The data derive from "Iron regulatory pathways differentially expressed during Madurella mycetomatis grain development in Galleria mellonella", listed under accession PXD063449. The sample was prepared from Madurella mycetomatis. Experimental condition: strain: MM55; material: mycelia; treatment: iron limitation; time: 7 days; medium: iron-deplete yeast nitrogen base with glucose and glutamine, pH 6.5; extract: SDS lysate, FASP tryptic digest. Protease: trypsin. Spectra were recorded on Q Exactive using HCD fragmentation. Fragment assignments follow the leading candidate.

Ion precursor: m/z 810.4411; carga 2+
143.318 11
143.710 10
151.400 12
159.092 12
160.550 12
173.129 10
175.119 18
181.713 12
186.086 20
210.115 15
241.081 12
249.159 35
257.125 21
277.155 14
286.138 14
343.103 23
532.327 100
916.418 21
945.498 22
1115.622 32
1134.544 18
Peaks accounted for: 175.12 is y1, 532.33 is y4, 1115.62 is y10, 277.16 is b2, 249.16 is a2, 286.14 is internal DIG
Interpretation: YIDIGINLADPIFR 90%
PTMs: none
Formula: C76H118N18O21
Theoretical neutral mass: 1618.8719 Da
Mass error: -2.6 ppm
Bond coverage: 4 of 13
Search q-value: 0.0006
Organism: Madurella mycetomatis
Stretches of unproven order: Y1-I2, D3-I4, G5-D10, P11-F13